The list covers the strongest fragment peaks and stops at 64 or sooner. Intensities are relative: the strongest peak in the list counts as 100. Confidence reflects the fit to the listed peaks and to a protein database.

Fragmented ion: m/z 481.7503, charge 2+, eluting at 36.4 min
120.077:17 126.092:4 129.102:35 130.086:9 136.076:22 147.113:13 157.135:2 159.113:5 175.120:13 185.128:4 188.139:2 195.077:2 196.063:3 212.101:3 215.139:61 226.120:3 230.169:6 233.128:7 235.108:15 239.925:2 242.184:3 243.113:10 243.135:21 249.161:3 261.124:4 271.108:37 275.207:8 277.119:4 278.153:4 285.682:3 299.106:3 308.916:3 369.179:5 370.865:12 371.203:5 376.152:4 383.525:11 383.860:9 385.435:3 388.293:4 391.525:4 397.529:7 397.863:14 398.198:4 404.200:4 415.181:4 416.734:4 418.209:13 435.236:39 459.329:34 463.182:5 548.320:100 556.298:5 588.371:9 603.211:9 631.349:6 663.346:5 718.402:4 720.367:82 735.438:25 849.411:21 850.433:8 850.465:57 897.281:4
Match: LEGDIPYR 99%
Formula: C43H67N11O14
Explained intensity: 46%
Bonds covered: 6 of 7
From protein: Protein phosphatase PPM5, putative (PF3D7_0810300, C0H4T6)
Species: Plasmodium falciparum
Neutral mass: 961.486 Da
Fragment assignments: 136.076 immonium Y, 175.120 y1, 215.139 a2, 233.128 int. PY-CO, 243.135 b2, 261.124 int. PY, 415.181 b4, 418.209 y3-NH3, 435.236 y3, 548.320 y4, 663.346 y5, 720.367 y6, 849.411 y7

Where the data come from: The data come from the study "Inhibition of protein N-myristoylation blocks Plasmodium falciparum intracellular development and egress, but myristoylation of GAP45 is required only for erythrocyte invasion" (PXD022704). Organism(s): Plasmodium falciparum 3D7. Conditions of this sample: strain: 3D7; material: schizont-stage parasites (saponin-lysed infected erythrocytes); treatment: vehicle (DMSO); time: 11 hours labelling, 34 to 45 hours post-invasion; medium: RPMI 1640 with Albumax II; extract: YnMyr-labelled proteins, neutravidin enriched. The sample was digested using trypsin. Instrument used: Q Exactive.